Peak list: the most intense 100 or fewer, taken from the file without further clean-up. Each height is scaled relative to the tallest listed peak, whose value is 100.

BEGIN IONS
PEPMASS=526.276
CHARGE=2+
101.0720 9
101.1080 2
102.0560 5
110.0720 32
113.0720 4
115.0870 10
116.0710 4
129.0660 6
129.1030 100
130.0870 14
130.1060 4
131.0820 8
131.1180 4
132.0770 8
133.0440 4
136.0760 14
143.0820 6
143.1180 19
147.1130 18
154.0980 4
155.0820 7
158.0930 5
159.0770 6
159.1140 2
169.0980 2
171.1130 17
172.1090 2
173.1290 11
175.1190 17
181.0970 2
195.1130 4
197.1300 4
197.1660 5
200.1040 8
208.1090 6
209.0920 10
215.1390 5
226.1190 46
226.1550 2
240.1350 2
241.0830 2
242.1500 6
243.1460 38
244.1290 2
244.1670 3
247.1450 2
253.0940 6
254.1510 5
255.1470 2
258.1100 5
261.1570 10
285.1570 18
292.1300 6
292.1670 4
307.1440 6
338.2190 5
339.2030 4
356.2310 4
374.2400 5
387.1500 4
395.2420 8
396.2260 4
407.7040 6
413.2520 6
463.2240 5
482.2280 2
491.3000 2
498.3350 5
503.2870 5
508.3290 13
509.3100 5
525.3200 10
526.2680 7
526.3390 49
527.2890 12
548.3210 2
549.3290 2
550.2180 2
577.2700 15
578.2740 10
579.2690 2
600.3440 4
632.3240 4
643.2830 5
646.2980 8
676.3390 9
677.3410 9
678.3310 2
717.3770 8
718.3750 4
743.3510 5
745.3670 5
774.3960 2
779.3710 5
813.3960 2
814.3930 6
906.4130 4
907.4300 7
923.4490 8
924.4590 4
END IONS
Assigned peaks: y1 +K 147.1130 | y2 +N 261.1570 | y3 +L 374.2400 | y4 +E 503.2870 | y5 +E 632.3240 | y7 +YQ 923.4490 | b2 +KY 292.1670 | y1-H2O 129.1030 | y1-NH3 130.0870 | y2-H2O 243.1460 | y2-NH3 244.1290 | y3-H2O 356.2310 | y6-NH3 743.3510 | y7-NH3 906.4130 | a1 101.1080 | immonium Q 101.0720 | immonium E 102.0560 | immonium Y 136.0760 | y1-H2O isotope 130.1060 | y7 isotope 924.4590
Plausible peptides:
1. KYQEELNK: 90%
PTMs: none
Intensity explained: 31%
Cleavages seen: 7 of 7
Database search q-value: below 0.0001
Order not shown by the fragments: none

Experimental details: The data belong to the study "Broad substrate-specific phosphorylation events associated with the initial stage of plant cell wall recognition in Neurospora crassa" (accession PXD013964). The analysed material came from Neurospora crassa. Enzyme used for proteolysis: trypsin. The mass spectrometer used for acquisition was Q Exactive.